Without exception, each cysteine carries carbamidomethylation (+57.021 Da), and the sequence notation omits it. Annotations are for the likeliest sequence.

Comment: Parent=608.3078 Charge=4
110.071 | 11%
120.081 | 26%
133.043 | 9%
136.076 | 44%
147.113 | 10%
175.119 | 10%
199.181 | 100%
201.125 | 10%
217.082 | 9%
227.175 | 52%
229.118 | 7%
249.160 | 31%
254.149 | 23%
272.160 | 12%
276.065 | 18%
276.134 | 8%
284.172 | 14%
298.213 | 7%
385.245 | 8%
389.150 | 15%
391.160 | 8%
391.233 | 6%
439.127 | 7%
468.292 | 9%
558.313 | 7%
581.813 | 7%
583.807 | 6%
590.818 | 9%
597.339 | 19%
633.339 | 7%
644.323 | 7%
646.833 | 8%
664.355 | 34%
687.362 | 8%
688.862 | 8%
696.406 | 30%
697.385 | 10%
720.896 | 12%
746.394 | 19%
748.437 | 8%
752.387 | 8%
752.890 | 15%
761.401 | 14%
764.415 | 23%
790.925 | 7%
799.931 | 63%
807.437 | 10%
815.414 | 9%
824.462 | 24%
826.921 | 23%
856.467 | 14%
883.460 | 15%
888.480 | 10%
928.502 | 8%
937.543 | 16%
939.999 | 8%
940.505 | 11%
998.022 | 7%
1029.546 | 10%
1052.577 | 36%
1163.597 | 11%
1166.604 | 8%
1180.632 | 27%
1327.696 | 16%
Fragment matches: 110.071 [Imm-H], 120.081 [Imm-F], 133.043 [Imm-C(cam)], 136.076 [Imm-Y], 175.119 [y(1)+], 249.160 [a(2)+], 389.150 [int. CDL], 439.127 [int. YCD], 558.313 [y(4)+], 583.807 [y(9)++], 633.339 [y(10)++], 687.362 [y(5)+], 688.862 [y(11)-NH3++], 752.387 [y(12)-H2O++], 752.890 [y(12)-NH3++], 761.401 [y(12)++], 815.414 [y(6)+], 826.921 [y(13)++], 883.460 [y(14)++], 928.502 [y(7)+], 939.999 [y(15)++], 940.505 [y(15)++ isotope], 1029.546 [y(8)+], 1166.604 [y(9)+]
ID: LYCDLLMQQVHTIQEFVHR - confident
Modifications: only the fixed ones
Calculated monoisotopic mass: 2429.1984 Da
Precursor mass error: +1.5 ppm
Bond coverage: 12 of 18
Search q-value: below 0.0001
Measured neutral mass: 2429.202 Da
Order taken from the database: L1-D4, F16-H18
Probable second peptide in the scan: LLASLFQDLQVEALHK/3 at m/z 609.01, with 147.113 [y(1)+], 227.175 [b(2)+], 284.172 [y(2)+], 298.213 [b(3)+], 385.245 [b(4)+], 468.292 [y(4)+], 597.339 [y(5)+], 696.406 [y(6)+], 824.462 [y(7)+], 888.480 [b(8)+], 937.543 [y(8)+], 1052.577 [y(9)+], 1180.632 [y(10)+], 1327.696 [y(11)+]

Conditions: Source organism: Mus musculus. Recorded for this sample: material: primary myoblasts; genotype: floxed control (Tnf flox); time: 2 days differentiation; extract: cytoplasmic protein fraction. Peptides were produced with trypsin as the protease. MS2 spectra: HCD, acquired on Orbitrap Exploris 480.